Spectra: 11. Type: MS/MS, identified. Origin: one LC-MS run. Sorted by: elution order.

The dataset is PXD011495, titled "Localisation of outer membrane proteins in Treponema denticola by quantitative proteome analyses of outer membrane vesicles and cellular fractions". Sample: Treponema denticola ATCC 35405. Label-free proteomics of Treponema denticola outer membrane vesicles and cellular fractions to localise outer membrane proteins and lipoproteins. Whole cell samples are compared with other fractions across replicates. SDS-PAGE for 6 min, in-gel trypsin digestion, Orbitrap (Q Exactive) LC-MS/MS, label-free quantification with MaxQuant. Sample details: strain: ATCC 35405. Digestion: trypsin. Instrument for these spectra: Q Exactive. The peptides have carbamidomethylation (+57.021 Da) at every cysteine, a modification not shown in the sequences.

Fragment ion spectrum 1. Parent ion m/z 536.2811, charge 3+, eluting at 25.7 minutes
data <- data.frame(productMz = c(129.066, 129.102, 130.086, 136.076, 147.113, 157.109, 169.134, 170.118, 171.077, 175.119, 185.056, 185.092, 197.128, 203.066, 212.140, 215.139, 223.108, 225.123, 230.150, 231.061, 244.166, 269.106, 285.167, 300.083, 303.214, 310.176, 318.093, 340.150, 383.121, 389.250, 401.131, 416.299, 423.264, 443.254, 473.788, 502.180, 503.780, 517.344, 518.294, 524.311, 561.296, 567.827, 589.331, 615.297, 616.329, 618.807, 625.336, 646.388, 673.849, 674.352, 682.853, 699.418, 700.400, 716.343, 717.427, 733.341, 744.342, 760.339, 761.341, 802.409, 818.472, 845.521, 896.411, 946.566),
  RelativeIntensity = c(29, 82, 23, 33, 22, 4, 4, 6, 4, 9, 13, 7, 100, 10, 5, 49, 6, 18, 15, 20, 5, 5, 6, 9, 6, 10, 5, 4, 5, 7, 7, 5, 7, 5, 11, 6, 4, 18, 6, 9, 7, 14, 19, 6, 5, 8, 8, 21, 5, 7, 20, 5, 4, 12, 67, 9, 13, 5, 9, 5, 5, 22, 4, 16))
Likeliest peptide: EIDDSTTKAETIRK
Assignment confidence: 99%
Next best: none in contention
Mass error: +0.3 ppm
Matched intensity: 58%
Backbone bonds with an ion: 12 of 13
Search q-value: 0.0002
Protein's organism: Treponema denticola
Labelled peaks: 147.11: y1 | 303.21: y2 | 416.30: y3 | 517.34: y4 | 646.39: y5 | 717.43: y6 | 845.52: y7 | 423.26: y7^2 | 946.57: y8 | 473.79: y8^2 | 524.31: y9^2 | 567.83: y10^2 | 625.34: y11^2 | 682.85: y12^2 | 129.10: y1-H2O | 130.09: y1-NH3 | 699.42: y6-H2O | 700.40: y6-NH3 | 673.85: y12-H2O^2 | 225.12: b2-H2O | 340.15: b3-H2O | 215.14: a2 | 185.06: int DS-H2O | 203.07: int DS | 212.14: int TK-H2O | 230.15: int TK | 231.06: int DD | 300.08: int DDS-H2O | 318.09: int DDS | 674.35: y12-H2O^2 iso1

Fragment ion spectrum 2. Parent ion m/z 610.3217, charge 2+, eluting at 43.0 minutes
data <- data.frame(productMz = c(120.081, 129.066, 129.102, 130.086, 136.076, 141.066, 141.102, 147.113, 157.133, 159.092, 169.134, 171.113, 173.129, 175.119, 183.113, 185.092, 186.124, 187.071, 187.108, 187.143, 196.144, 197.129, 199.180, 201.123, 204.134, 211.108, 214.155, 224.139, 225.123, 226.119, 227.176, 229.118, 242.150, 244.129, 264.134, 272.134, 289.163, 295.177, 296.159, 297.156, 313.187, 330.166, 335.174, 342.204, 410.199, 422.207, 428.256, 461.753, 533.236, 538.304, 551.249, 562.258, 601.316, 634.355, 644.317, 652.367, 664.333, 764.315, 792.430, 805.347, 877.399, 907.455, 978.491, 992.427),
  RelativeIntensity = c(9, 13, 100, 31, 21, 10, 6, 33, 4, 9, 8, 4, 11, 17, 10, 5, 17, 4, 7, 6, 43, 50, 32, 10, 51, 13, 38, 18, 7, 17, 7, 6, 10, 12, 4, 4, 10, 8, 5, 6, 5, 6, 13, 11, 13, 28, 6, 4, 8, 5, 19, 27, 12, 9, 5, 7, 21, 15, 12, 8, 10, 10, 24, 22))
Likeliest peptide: QLADKLESMGK
Assignment confidence: 99%
Next best: none in contention
Mass error: +0.8 ppm
Matched intensity: 52%
Backbone bonds with an ion: 9 of 10
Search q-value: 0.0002
Protein's organism: Treponema denticola
Labelled peaks: 147.11: y1 | 204.13: y2 | 335.17: y3 | 422.21: y4 | 551.25: y5 | 664.33: y6 | 792.43: y7 | 907.46: y8 | 978.49: y9 | 242.15: b2 | 313.19: b3 | 129.10: y1-H2O | 130.09: y1-NH3 | 186.12: y2-H2O | 187.11: y2-NH3 | 533.24: y5-H2O | 224.14: b2-H2O | 225.12: b2-NH3 | 295.18: b3-H2O | 296.16: b3-NH3 | 410.20: b4-H2O | 538.30: b5-H2O | 652.37: b6-NH3 | 214.16: a2 | 601.32: prec-H2O^2 | 330.17: int LES

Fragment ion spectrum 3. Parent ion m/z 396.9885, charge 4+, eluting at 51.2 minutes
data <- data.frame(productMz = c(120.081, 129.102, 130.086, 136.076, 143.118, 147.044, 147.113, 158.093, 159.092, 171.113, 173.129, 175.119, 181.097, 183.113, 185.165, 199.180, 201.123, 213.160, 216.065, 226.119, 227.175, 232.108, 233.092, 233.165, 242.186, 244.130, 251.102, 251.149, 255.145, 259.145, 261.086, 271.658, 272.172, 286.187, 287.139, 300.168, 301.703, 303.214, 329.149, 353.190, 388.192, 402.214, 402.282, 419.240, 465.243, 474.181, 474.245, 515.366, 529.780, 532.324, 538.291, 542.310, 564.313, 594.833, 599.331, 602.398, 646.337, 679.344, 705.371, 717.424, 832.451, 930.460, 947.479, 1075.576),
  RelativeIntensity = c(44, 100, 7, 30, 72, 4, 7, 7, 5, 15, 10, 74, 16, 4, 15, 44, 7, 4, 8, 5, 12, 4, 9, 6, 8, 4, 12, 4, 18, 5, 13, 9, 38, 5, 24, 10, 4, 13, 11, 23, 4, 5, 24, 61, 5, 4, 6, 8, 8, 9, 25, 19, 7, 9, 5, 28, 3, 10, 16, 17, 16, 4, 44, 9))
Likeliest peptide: AVIILKDDDSLVKR
Assignment confidence: 99%
Next best: none in contention
Mass error: +0.1 ppm
Matched intensity: 38%
Backbone bonds with an ion: 11 of 13
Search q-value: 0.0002
Protein's organism: Treponema denticola
Labelled peaks: 175.12: y1 | 303.21: y2 | 402.28: y3 | 515.37: y4 | 602.40: y5 | 301.70: y5^2 | 717.42: y6 | 832.45: y7 | 947.48: y8 | 474.25: y8^2 | 1075.58: y9 | 538.29: y9^2 | 594.83: y10^2 | 171.11: b2 | 158.09: y1-NH3 | 286.19: y2-NH3 | 930.46: y8-NH3 | 465.24: y8-H2O^2 | 529.78: y9-NH3^2 | 143.12: a2 | 474.18: int KDDD

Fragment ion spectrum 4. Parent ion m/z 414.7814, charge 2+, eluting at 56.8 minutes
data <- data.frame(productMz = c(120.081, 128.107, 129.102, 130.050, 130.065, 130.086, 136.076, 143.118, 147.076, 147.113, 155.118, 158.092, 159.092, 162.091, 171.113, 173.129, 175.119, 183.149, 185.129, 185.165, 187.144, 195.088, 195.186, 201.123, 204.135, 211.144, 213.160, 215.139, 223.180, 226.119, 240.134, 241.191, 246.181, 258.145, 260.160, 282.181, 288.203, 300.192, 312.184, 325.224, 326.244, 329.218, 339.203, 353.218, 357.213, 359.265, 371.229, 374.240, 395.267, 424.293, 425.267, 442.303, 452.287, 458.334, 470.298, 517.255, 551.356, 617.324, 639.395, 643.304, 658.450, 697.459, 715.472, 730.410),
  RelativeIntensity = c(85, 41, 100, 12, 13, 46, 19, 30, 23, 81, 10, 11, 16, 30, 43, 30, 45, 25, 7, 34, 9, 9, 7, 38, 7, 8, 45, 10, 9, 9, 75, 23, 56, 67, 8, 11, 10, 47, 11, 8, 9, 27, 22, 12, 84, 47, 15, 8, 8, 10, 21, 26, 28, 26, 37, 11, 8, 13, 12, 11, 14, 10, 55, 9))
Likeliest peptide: IGSLVLVK
Assignment confidence: 98%
Next best: none in contention
Mass error: +0.3 ppm
Matched intensity: 54%
Backbone bonds with an ion: 7 of 7
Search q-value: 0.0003
Protein's organism: Treponema denticola
Labelled peaks: 147.11: y1 | 246.18: y2 | 359.27: y3 | 458.33: y4 | 658.45: y6 | 715.47: y7 | 171.11: b2 | 258.15: b3 | 371.23: b4 | 470.30: b5 | 129.10: y1-H2O | 130.09: y1-NH3 | 697.46: y7-H2O | 240.13: b3-H2O | 353.22: b4-H2O | 452.29: b5-H2O | 143.12: a2 | 442.30: a5 | 282.18: int SLV-H2O | 300.19: int SLV | 326.24: int LVL | 357.21: int GSLV

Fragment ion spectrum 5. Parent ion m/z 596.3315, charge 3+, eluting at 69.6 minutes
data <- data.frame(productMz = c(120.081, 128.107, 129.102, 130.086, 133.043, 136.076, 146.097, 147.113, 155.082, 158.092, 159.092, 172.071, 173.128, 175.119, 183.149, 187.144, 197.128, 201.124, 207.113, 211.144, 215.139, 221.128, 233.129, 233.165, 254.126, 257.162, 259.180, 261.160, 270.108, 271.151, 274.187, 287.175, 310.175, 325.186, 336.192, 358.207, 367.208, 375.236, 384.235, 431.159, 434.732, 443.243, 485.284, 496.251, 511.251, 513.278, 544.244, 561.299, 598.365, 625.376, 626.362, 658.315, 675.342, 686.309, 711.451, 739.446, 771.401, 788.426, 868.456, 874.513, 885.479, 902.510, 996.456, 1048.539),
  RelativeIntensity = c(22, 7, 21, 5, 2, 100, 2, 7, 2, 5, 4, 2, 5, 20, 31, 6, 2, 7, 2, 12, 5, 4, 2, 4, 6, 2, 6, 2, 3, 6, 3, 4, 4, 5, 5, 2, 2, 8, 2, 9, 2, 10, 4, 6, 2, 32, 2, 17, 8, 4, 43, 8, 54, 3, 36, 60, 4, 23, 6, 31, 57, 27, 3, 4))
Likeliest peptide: NRLELLYPLNGETVR
Assignment confidence: 99%
Next best: none in contention
Mass error: -0.6 ppm
Matched intensity: 82%
Backbone bonds with an ion: 12 of 14
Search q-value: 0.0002
Protein's organism: Treponema denticola
Labelled peaks: 175.12: y1 | 274.19: y2 | 375.24: y3 | 561.30: y5 | 675.34: y6 | 788.43: y7 | 885.48: y8 | 443.24: y8^2 | 1048.54: y9 | 271.15: b2 | 384.24: b3 | 513.28: b4 | 626.36: b5 | 739.45: b6 | 902.51: b7 | 158.09: y1-NH3 | 257.16: y2-NH3 | 358.21: y3-NH3 | 658.32: y6-NH3 | 771.40: y7-NH3 | 868.46: y8-NH3 | 434.73: y8-NH3^2 | 254.13: b2-NH3 | 367.21: b3-NH3 | 496.25: b4-NH3 | 485.28: a4 | 598.37: a5 | 711.45: a6 | 874.51: a7 | 172.07: int NG | 173.13: int TV-CO | 183.15: int PL-CO | 201.12: int TV | 211.14: int PL | 325.19: int PLN | 511.25: int PLNGE | 136.08: imm. Y

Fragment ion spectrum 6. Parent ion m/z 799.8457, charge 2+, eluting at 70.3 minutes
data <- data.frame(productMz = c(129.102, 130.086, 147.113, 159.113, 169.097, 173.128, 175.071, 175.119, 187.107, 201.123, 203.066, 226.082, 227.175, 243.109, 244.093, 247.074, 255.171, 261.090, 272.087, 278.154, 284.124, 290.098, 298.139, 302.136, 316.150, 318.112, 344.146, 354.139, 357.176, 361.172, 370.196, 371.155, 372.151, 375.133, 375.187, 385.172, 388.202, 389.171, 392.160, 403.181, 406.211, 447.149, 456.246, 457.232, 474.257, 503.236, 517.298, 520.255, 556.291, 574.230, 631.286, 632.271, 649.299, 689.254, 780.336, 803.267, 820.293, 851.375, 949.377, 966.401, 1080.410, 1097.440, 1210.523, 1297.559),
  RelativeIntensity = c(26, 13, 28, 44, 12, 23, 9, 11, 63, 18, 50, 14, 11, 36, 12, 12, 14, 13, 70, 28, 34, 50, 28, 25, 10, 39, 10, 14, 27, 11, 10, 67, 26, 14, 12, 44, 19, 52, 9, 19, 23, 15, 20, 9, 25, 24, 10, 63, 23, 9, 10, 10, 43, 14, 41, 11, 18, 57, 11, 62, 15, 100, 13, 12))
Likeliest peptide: VSDSIMDAMENQMK
Assignment confidence: 99%
Next best: none in contention
Mass error: -1.1 ppm
Matched intensity: 80%
Backbone bonds with an ion: 12 of 13
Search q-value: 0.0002
Protein's organism: Treponema denticola
Labelled peaks: 147.11: y1 | 278.15: y2 | 406.21: y3 | 520.26: y4 | 649.30: y5 | 780.34: y6 | 851.38: y7 | 966.40: y8 | 1097.44: y9 | 1210.52: y10 | 1297.56: y11 | 187.11: b2 | 302.14: b3 | 389.17: b4 | 129.10: y1-H2O | 130.09: y1-NH3 | 388.20: y3-H2O | 631.29: y5-H2O | 632.27: y5-NH3 | 949.38: y8-NH3 | 1080.41: y9-NH3 | 169.10: b2-H2O | 284.12: b3-H2O | 371.16: b4-H2O | 159.11: a2 | 361.17: a4 | 173.13: int SI-CO | 175.07: int SD-CO | 201.12: int SI | 203.07: int SD | 226.08: int EN-H2O | 243.11: int NQ | 244.09: int EN | 247.07: int MD | 261.09: int ME | 272.09: int SDS-H2O | 290.10: int SDS | 298.14: int DSI-H2O | 316.15: int DSI | 318.11: int MDA | 354.14: int ENQ-H2O | 372.15: int ENQ | 375.13: int MEN | 403.18: int SDSI

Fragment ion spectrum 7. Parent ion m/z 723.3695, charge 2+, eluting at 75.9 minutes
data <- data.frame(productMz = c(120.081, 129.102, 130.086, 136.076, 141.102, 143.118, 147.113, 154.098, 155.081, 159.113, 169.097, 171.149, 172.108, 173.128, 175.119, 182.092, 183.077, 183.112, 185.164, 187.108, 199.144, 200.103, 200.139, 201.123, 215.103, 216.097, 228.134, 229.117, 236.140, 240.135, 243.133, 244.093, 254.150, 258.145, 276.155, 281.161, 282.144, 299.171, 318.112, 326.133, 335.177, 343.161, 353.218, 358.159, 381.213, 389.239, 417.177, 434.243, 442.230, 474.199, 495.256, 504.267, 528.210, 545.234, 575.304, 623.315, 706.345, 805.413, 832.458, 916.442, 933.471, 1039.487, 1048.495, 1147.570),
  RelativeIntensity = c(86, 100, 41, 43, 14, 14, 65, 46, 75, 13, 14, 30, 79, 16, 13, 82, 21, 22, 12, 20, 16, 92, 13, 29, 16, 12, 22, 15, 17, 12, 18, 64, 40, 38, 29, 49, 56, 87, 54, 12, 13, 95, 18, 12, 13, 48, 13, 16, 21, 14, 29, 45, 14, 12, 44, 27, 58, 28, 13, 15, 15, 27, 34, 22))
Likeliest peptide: QAVVDQVMADLEK
Assignment confidence: 99%
Next best: none in contention
Mass error: +0.9 ppm
Matched intensity: 75%
Backbone bonds with an ion: 11 of 12
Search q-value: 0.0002
Protein's organism: Treponema denticola
Labelled peaks: 147.11: y1 | 276.16: y2 | 389.24: y3 | 504.27: y4 | 575.30: y5 | 706.35: y6 | 805.41: y7 | 933.47: y8 | 1048.50: y9 | 1147.57: y10 | 200.10: b2 | 299.17: b3 | 129.10: y1-H2O | 130.09: y1-NH3 | 258.15: y2-H2O | 916.44: y8-NH3 | 182.09: b2-H2O | 183.08: b2-NH3 | 281.16: b3-H2O | 282.14: b3-NH3 | 381.21: b4-NH3 | 495.26: b5-H2O | 623.32: b6-H2O | 1039.49: b10-H2O | 172.11: a2 | 171.15: int VV-CO | 187.11: int VD-CO | 199.14: int VV | 200.14: int QV-CO | 201.12: int DL-CO | 215.10: int VD | 216.10: int DQ-CO | 228.13: int QV | 229.12: int DL | 243.13: int LE | 244.09: int DQ | 318.11: int MAD | 343.16: int VDQ | 358.16: int DLE | 417.18: int VMAD | 442.23: int VVDQ | 474.20: int DQVM

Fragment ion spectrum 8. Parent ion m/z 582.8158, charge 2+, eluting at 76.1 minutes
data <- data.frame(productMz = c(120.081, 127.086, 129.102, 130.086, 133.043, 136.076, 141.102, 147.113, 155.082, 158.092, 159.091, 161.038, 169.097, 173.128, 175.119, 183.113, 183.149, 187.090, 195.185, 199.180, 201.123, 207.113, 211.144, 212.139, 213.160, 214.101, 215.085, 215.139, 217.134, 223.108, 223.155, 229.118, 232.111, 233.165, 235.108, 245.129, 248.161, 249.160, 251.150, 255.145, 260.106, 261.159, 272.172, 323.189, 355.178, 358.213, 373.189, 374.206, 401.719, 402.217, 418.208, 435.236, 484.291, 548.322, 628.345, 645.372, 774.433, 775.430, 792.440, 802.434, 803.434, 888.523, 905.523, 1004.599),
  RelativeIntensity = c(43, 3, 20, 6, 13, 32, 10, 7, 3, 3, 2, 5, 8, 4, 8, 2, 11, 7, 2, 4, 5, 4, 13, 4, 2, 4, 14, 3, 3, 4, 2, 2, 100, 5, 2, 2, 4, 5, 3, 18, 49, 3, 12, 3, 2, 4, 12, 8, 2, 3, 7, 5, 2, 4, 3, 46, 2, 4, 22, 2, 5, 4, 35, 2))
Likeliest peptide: CVLFPLYPR
Assignment confidence: 99%
Next best: none in contention
Mass error: +0.8 ppm
Matched intensity: 74%
Backbone bonds with an ion: 8 of 8
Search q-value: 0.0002
Protein's organism: Treponema denticola
Labelled peaks: 175.12: y1 | 272.17: y2 | 435.24: y3 | 548.32: y4 | 645.37: y5 | 323.19: y5^2 | 792.44: y6 | 905.52: y7 | 1004.60: y8 | 260.11: b2 | 373.19: b3 | 158.09: y1-NH3 | 255.15: y2-NH3 | 418.21: y3-NH3 | 628.35: y5-NH3 | 355.18: b3-H2O | 133.04: a1 | 232.11: a2 | 183.15: int PL-CO | 211.14: int PL | 213.16: int VL | 217.13: int FP-CO | 233.17: int LF-CO | 245.13: int FP | 261.16: int LF | 358.21: int LFP | 374.21: int PLY | 120.08: imm. F | 136.08: imm. Y

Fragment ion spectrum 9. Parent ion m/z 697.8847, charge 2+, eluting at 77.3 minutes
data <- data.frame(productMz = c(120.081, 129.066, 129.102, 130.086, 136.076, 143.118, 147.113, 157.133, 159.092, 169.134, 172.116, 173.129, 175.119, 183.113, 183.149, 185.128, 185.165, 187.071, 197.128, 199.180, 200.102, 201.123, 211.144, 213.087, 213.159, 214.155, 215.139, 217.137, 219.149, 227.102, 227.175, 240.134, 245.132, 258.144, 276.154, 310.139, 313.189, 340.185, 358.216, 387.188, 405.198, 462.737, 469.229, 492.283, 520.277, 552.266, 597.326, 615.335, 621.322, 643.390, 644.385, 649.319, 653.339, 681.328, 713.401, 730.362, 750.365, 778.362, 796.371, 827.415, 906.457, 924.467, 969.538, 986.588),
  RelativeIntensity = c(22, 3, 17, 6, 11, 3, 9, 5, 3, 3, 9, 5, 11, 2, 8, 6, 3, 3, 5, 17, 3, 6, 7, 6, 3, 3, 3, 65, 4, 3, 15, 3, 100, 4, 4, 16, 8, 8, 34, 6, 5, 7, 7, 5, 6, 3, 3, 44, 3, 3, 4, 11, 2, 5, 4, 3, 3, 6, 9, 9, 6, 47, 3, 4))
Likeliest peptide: MLLIPPDPLEEK
Assignment confidence: 99%
Next best: none in contention
Mass error: +1.5 ppm
Matched intensity: 73%
Backbone bonds with an ion: 9 of 11
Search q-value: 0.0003
Protein's organism: Treponema denticola
Labelled peaks: 147.11: y1 | 276.15: y2 | 405.20: y3 | 615.34: y5 | 730.36: y6 | 827.42: y7 | 924.47: y8 | 462.74: y8^2 | 245.13: b2 | 358.22: b3 | 129.10: y1-H2O | 130.09: y1-NH3 | 258.14: y2-H2O | 387.19: y3-H2O | 597.33: y5-H2O | 906.46: y8-H2O | 217.14: a2 | 183.15: int IP-CO | 199.18: int LL-CO | 211.14: int IP | 213.09: int PD | 227.18: int LL | 310.14: int PPD | 340.19: int PLE | 469.23: int PLEE | 520.28: int PPDPL | 552.27: int PDPLE | 649.32: int PPDPLE

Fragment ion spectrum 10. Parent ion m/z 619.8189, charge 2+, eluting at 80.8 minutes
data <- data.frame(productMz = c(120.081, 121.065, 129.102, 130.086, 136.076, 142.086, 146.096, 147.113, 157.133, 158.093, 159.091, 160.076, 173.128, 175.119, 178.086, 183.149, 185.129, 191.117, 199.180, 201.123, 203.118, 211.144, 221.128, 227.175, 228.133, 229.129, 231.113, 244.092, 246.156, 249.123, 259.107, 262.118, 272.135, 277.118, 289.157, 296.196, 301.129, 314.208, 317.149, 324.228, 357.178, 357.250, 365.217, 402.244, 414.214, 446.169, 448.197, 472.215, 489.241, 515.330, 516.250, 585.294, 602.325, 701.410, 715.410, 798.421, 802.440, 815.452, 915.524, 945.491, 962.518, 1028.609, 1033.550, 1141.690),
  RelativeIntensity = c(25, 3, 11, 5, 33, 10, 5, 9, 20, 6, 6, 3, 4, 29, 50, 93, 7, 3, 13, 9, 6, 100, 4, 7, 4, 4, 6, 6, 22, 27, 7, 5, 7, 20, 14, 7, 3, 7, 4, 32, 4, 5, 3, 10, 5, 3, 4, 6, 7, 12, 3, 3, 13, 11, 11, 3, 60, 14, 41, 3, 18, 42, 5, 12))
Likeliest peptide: AIGDMAAMIAFK
Assignment confidence: 90%
Next best: none in contention
Mass error: +2.7 ppm
Matched intensity: 9%
Backbone bonds with an ion: 4 of 11
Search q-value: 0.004
Protein's organism: Treponema denticola
Labelled peaks: 147.11: y1 | 365.22: y3 | 185.13: b2 | 357.18: b4 | 129.10: y1-H2O | 130.09: y1-NH3 | 157.13: a2 | 120.08: imm. F

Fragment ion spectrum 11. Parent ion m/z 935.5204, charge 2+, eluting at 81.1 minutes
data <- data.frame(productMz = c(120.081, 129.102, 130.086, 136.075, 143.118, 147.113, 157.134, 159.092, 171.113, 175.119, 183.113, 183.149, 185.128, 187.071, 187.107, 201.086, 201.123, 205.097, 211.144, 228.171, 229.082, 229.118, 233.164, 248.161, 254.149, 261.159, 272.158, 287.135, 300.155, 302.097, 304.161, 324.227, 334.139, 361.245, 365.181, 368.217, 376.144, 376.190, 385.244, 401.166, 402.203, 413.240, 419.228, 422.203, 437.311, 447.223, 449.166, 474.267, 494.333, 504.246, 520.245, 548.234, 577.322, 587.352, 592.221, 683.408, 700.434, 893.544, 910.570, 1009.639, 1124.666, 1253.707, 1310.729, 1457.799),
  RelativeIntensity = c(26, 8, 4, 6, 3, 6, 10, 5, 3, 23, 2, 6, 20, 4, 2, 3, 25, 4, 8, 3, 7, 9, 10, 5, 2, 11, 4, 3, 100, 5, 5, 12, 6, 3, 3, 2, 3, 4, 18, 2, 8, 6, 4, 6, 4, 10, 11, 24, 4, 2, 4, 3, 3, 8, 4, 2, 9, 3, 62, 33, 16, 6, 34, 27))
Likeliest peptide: IADIFGEDVPILIGIER
Assignment confidence: 99%
Next best: none in contention
Mass error: +0.8 ppm
Matched intensity: 85%
Backbone bonds with an ion: 13 of 16
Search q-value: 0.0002
Protein's organism: Treponema denticola
Labelled peaks: 175.12: y1 | 304.16: y2 | 474.27: y4 | 587.35: y5 | 700.43: y6 | 910.57: y8 | 1009.64: y9 | 1124.67: y10 | 1253.71: y11 | 1310.73: y12 | 1457.80: y13 | 185.13: b2 | 300.16: b3 | 413.24: b4 | 287.14: y2-NH3 | 683.41: y6-NH3 | 893.54: y8-NH3 | 157.13: a2 | 272.16: a3 | 385.24: a4 | 143.12: int IG-CO | 171.11: int IG | 183.15: int PI-CO | 187.07: int AD | 201.12: int DI-CO | 205.10: int FG | 211.14: int PI | 229.12: int DI | 233.16: int IF-CO | 261.16: int IF | 302.10: int GED | 324.23: int PIL | 334.14: int FGE | 401.17: int GEDV | 437.31: int PILI | 447.22: int ADIF | 449.17: int FGED | 494.33: int PILIG | 120.08: imm. F